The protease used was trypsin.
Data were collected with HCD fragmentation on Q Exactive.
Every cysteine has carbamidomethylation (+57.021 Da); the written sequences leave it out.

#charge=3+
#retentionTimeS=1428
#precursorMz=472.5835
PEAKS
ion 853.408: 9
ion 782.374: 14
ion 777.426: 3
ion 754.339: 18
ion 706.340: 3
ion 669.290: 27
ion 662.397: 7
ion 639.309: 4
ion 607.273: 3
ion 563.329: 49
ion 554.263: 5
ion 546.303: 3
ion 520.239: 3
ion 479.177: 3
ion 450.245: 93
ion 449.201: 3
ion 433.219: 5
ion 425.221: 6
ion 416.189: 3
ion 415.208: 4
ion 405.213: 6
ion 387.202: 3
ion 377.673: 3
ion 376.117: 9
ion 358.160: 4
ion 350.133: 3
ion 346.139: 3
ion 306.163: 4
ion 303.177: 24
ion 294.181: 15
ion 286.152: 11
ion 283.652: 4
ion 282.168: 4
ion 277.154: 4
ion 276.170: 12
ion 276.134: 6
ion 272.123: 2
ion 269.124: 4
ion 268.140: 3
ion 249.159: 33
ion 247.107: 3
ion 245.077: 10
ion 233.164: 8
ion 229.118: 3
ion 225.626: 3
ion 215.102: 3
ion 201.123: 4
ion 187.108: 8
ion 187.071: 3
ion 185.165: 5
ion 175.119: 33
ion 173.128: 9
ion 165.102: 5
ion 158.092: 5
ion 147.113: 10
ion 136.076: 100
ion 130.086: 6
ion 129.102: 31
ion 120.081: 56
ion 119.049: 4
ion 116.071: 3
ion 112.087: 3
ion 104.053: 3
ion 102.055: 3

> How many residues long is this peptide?
Peptide length = 11 residues.

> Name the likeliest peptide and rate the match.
{"FKEYADVLFQR": "confident, 99%"}

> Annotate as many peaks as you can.
102.055 [imm. E], 112.087 [imm. R-NH3], 120.081 [imm. F], 136.076 [imm. Y], 158.092 [y1-NH3], 175.119 [y1], 187.071 [int. AD], 187.108 [int. DV-CO], 215.102 [int. DV], 225.626 [y3^2], 276.134 [int. FQ], 276.170 [b2], 282.168 [y4^2], 286.152 [y2-NH3], 303.177 [y2], 350.133 [int. YAD], 377.673 [b6^2], 387.202 [b3-H2O], 405.213 [b3], 433.219 [y3-NH3], 449.201 [int. YADV], 450.245 [y3], 479.177 [int. EYAD], 546.303 [y4-NH3], 563.329 [y4], 639.309 [b5], 662.397 [y5], 754.339 [b6], 777.426 [y6], 853.408 [b7]

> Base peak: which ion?
The identity of the m/z 136.076 peak is imm. Y: the immonium ion of tyrosine.

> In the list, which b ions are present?
b2, b3, b5, b6 and b7.

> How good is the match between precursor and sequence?
m/z (calc) = 472.5821; error = +2.9 ppm.